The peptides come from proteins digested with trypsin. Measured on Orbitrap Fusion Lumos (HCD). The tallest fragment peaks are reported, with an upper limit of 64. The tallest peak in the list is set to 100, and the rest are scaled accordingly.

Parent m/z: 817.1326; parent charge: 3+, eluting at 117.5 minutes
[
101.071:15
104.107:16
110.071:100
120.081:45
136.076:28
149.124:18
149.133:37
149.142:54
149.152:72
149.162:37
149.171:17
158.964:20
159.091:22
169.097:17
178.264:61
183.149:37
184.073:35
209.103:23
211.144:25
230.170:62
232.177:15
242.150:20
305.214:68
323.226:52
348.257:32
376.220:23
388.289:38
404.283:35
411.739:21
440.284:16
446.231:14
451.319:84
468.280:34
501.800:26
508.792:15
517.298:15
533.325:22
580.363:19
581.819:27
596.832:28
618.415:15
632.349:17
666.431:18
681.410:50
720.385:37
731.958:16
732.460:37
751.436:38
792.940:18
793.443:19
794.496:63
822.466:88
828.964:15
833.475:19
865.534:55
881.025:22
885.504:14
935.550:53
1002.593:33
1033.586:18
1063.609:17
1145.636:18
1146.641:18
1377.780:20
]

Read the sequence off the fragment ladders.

For the precursor at m/z 817.1326 in charge state 3+, the neutral mass is 2448.376 Da.

y ladder, starting at 19.018 for water plus a proton, read from the C-terminus:
y1 451.319: +432.301 = K(+304.21)
y2 580.363: +129.044 = E
y3 681.410: +101.047 = T
y4 794.496: +113.086 = L/I
y5 865.534: +71.038 = A
y6 1002.593: +137.059 = H
Taking the last y ion from MH+ leaves 1446.79 = an unread stretch

Beginning at a proton (1.007), read the b ions from the N-terminus:
b1 404.283: +403.276 = V with the terminal +304.21
b2 533.325: +129.042 = E
b4 751.436: +218.111 = a gap that fits A + F (order open)
b5 822.466: +71.030 = A
b6 935.550: +113.084 = L/I
b7 1063.609: +128.059 = Q

Across the two ladders, b 1063.609 to the complement of y 1002.593: 384.19 = an unread stretch

Reading, N- to C-terminus: [TMTpro]-VE<218.111>ALQ<384.19>HALTEK[TMTpro] (unresolved stretches are given as masses). L stands for leucine or isoleucine, which have the same mass.

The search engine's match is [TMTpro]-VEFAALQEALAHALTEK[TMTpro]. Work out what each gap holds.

The gap of 218.111 is FA, calculated 218.106.
The gap of 384.19 is EALA, calculated 384.201.
The whole peptide comes to 2448.387 Da, against 2448.376 measured.

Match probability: 0.90
Peak annotations:
immonium Q 101.071
immonium H 110.071
immonium F 120.081
intact tag 305.214
b1 404.283
y1 451.319
y6(2+) 501.800
b2 533.325
y2 580.363
y3 681.410
b4 751.436
b12(2+) 792.940
b12(2+) iso1 793.443
y4 794.496
b5 822.466
y5 865.534
y14(2+) 885.504
b6 935.550
y6 1002.593
b7 1063.609